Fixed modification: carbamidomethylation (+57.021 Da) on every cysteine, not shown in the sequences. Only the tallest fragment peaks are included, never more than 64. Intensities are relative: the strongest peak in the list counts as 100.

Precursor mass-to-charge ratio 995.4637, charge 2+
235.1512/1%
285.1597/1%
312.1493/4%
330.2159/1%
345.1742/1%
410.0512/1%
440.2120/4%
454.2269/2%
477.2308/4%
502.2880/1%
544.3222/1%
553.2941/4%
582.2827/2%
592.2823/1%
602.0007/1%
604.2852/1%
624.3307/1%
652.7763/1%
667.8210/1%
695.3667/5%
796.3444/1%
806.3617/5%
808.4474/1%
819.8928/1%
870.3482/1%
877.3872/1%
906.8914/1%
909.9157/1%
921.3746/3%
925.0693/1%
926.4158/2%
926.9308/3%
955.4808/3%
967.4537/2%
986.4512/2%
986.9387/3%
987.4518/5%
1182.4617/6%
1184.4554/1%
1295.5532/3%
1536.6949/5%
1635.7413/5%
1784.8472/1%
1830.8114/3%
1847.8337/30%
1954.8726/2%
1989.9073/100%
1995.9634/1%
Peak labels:
* 477.2308 = y4
* 806.3617 = y7
* 921.3746 = y8
* 1182.4617 = y10
* 1295.5532 = y11
* 1536.6949 = y13
* 1635.7413 = y14
* 1847.8337 = y16
* 454.2269 = b5
* 582.2827 = b6
* 695.3667 = b7
* 808.4474 = b8
* 955.4808 = b9
* 345.1742 = y3-NH3
* 1830.8114 = y16-NH3
* 986.4512 = p-H2O^2
* 986.9387 = p-NH3^2
* 1989.9073 = p
* 440.2120 = internal PDVQ
* 553.2941 = internal PDVQL
First choice: AAPDVQLLM(+15.99)NDSQNDQSK (firm, 99%)
Mods: oxidation on M9; Molecular formula: C80H132N24O33S; Explained intensity: 81%; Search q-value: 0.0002; Source protein: D-galactose/methyl-galactoside binding periplasmic protein MglB (mglB, P0AEE5); Species: Escherichia coli; Precursor neutral mass: 1988.913 Da; Order not fixed by the main ion series: P3-D4, S12-N14, D15-K18

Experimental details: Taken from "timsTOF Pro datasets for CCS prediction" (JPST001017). The sample analysed here came from Escherichia coli. Tryptic digest of Escherichia coli proteins was fractionated by strong cation exchange (SCX) StageTips and measured on a trapped ion mobility instrument. The data serve to test a model that predicts peptide collision cross section (CCS) values. The peptides come from proteins digested with trypsin. Note that the instrument was timsTOF Pro.